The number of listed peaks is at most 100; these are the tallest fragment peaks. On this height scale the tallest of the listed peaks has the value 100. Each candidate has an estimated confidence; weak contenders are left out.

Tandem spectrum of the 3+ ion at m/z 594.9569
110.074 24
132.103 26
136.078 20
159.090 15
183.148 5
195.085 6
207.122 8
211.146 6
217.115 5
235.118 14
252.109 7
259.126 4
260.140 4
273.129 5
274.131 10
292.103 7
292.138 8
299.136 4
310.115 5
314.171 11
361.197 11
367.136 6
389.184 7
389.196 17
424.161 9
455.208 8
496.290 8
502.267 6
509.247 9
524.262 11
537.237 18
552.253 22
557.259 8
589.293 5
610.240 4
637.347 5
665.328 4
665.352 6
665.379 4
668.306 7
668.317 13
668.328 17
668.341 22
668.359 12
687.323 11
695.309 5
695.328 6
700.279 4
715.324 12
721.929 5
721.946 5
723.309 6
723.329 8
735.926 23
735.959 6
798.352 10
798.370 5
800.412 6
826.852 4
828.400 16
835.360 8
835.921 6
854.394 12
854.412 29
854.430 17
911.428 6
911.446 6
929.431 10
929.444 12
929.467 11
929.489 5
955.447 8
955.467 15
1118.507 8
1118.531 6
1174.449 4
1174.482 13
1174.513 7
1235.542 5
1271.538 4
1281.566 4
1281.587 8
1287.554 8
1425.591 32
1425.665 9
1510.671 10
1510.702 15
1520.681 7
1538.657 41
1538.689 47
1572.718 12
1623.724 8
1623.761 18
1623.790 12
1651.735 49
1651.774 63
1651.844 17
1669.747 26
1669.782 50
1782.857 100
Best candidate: LPGPHYYTWGDHGGII
Reliability: 0.99
Matched intensity: 46% | Cleavages seen: 10 of 15 | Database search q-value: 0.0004 | Source protein: Sortilin-related receptor (SORL1, Q92673) | Taxon: Homo sapiens
Assigned peaks: imm. H = 110.07, y1 = 132.10, imm. Y = 136.08, imm. W = 159.09, a2 = 183.15, b2 = 211.15, internal HGG = 252.11, internal GDH = 310.12, internal GDHG = 367.14, internal PGPH = 389.20, internal GPHY = 455.21, y5 = 496.29, precursor-NH3^3 = 589.29, a6 = 637.35, b6 = 665.35, y7 = 668.34, internal PGPHYY = 715.32, a7 = 800.41, b7 = 828.40, y8 = 854.41, b8-H2O = 911.45, b8 = 929.44, y9 = 955.47, y10 = 1118.53, y11 = 1281.59, b11 = 1287.55, a14 = 1510.70, b14-H2O = 1520.68, b14 = 1538.69, y14 = 1572.72, b15 = 1651.77, y15 = 1669.78, precursor = 1782.86

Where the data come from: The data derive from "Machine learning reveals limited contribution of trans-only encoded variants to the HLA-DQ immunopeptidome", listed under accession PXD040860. The sample analysed here came from Homo sapiens. Sample details: run type: fraction series; strain: IHW09090; material: HLA-homozygous B lymphoblastoid cells; medium: RPMI with 15% fetal bovine serum and sodium pyruvate; extract: HLA-DQ-bound peptides (SPVL3 antibody affinity eluate); fraction: RP-HPLC fraction 23. The spectra come from peptides that were not subjected to protease digestion. The peptides were measured on TripleTOF 5600.